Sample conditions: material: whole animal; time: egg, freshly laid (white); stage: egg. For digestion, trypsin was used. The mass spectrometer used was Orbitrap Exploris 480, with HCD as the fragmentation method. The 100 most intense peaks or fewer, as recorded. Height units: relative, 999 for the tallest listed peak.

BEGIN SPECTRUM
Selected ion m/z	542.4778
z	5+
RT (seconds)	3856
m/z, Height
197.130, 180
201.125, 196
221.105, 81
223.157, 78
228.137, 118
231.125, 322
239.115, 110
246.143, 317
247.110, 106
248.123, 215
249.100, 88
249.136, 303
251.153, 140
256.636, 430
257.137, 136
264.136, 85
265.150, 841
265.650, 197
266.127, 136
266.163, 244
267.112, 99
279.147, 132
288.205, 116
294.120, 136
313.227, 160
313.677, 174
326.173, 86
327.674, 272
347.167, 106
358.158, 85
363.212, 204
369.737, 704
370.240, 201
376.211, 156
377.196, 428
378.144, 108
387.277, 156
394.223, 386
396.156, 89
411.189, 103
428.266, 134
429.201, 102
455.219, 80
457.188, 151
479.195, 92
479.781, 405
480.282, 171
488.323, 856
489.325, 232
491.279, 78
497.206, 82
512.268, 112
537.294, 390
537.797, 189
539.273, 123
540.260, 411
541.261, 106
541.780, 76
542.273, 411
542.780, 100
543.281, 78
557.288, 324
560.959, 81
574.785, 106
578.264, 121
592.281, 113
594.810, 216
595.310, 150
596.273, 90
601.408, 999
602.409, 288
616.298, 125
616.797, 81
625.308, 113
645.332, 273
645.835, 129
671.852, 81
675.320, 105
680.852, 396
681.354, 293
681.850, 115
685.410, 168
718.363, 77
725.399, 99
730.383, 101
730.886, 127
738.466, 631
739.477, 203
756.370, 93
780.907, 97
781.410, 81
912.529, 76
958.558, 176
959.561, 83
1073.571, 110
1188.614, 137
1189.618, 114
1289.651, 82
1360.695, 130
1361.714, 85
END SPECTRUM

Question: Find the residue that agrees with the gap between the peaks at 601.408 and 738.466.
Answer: The difference is 137.058, which corresponds to histidine (H), residue mass 137.059.

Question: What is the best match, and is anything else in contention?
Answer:
- KHQYPVEEHTVATDDGYHLTVLR	confident

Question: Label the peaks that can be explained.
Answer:
internal PV 197.130
internal TV 201.125
internal HT-H2O 221.105
internal HL-CO 223.157
internal HT 239.115
internal EH-H2O 249.100
b2-NH3 249.136
internal HL 251.153
internal HQ 266.127
b2 266.163
internal EH 267.112
b4^2+ 279.147
y2 288.205
internal PVE 326.173
b5^2+ 327.674
y6^2+ 369.737
y6^2+ isotope 370.240
b3-H2O 376.211
b3-NH3 377.196
internal EEH-H2O 378.144
y3 387.277
b3 394.223
internal EEH 396.156
internal PVEE 455.219
y8^2+ 479.781
y8^2+ isotope 480.282
y4 488.323
y4 isotope 489.325
internal EEHT 497.206
y9^2+ 537.294
y9^2+ isotope 537.797
b4-H2O 539.273
b4-NH3 540.260
b4-NH3 isotope 541.261
b4 557.288
b9^2+ 574.785
internal PVEEH 592.281
y10^2+ 594.810
y10^2+ isotope 595.310
y5 601.408
y5 isotope 602.409
b10-H2O^2+ 616.298
b10-H2O^2+ isotope 616.797
b10^2+ 625.308
y11^2+ 645.332
y11^2+ isotope 645.835
y12-H2O^2+ 671.852
y12^2+ 680.852
y12^2+ isotope 681.354
y12^2+ 2nd isotope 681.850
y13^2+ 730.383
y13^2+ isotope 730.886
y6 738.466
y6 isotope 739.477
y14^2+ 780.907
y14^2+ isotope 781.410
y8 958.558
y8 isotope 959.561
y9 1073.571
y10 1188.614
y10 isotope 1189.618
y11 1289.651
y12 1360.695

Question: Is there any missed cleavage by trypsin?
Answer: missed=1; after K1.

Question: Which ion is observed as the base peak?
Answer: The identity of the m/z 601.408 peak is y5: the last 5 residues (LTVLR), charge 1+.